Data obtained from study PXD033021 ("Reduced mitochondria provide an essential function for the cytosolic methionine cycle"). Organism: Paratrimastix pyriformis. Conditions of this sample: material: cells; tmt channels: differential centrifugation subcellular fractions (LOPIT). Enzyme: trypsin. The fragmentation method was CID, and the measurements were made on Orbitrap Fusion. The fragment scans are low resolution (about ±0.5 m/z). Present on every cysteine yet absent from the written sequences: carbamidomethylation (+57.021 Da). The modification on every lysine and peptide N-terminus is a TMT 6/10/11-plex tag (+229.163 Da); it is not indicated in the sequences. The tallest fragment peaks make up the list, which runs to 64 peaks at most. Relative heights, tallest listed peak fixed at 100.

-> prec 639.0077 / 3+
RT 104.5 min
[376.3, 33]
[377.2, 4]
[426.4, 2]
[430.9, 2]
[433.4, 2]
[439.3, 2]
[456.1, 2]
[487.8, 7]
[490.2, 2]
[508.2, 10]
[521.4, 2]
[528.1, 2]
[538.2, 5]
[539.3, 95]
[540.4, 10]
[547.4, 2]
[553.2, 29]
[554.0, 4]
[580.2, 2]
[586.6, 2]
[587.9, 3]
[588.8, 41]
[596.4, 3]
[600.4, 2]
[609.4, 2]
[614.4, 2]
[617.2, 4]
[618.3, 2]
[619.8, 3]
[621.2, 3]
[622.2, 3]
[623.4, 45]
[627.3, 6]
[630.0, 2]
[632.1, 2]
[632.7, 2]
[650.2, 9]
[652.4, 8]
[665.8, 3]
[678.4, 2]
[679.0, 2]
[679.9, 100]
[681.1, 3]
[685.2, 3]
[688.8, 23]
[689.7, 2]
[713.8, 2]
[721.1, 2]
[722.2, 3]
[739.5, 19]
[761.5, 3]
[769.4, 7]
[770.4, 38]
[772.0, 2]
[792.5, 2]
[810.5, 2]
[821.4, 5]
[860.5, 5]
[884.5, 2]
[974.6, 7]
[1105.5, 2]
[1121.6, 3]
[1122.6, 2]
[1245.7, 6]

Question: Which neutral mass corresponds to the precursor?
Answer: 1914.001 Da [(m/z − 1.00728) × 3].

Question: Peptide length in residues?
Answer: Number of residues: 13.

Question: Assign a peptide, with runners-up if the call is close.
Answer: SM[+15.9949]GEPINMASLYK (99%)

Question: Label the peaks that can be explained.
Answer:
376.3  y1
377.2  y1 M+1
487.8  b7^2
539.3  y2
540.4  y2 M+1
553.2  b8^2
588.8  b9^2
623.4  b10-18^2
650.2  b4
652.4  y3
679.9  b11-18^2
688.8  b11^2 or y10-18^2
739.5  y4
770.4  b12^2
810.5  y5
860.5  b6
974.6  b7

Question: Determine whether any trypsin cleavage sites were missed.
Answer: Zero.

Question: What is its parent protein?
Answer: Membrane carrier 4 (PAPYR_9238, M4QWA2), residues 132 to 144.